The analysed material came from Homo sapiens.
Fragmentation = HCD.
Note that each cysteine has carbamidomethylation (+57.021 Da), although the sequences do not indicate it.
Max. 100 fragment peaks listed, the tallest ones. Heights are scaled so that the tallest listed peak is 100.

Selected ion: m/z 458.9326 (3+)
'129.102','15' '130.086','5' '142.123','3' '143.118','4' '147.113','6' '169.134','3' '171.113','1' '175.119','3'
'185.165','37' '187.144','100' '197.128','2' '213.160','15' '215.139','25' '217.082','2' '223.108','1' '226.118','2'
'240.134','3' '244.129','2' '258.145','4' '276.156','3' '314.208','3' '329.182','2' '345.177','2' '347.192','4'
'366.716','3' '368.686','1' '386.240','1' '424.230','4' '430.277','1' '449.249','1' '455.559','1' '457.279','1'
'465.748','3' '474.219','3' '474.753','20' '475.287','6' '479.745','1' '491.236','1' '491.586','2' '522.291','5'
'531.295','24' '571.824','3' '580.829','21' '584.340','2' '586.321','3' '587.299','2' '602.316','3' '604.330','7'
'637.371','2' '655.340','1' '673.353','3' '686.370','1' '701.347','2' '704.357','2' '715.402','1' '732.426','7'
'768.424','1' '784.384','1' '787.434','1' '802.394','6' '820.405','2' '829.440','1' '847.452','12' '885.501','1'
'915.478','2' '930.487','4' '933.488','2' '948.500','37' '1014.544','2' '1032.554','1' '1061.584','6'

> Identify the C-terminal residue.
Lysine, i.e. K.

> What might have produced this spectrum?
TLVITDKEKAEK (very high)

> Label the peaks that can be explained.
187.144  a2
948.500  y8
185.165  internal LV-CO
215.139  b2
531.295  y9²⁺
580.829  y10²⁺
474.753  y8²⁺
129.102  y1-H2O
213.160  internal LV
847.452  y7
732.426  y6
604.330  y5
147.113  y1
475.287  y4
1061.584  y9
522.291  y9-H2O²⁺
130.086  y1-NH3
347.192  y3
258.145  y2-H2O
930.487  y8-H2O
424.230  y7²⁺
366.716  y6²⁺
474.219  internal TDKE
314.208  b3
586.321  y5-H2O
571.824  y10-H2O²⁺
276.156  y2
465.748  y8-H2O²⁺
637.371  y11²⁺
197.128  b2-H2O
345.177  internal TDK
244.129  internal DK
217.082  internal TD
329.182  y3-H2O
587.299  y5-NH3
457.279  y4-H2O
829.440  y7-H2O
715.402  y6-NH3
386.240  internal KEK

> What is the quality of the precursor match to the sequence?
Since the calculated m/z is 458.9328, the error works out to -0.5 ppm.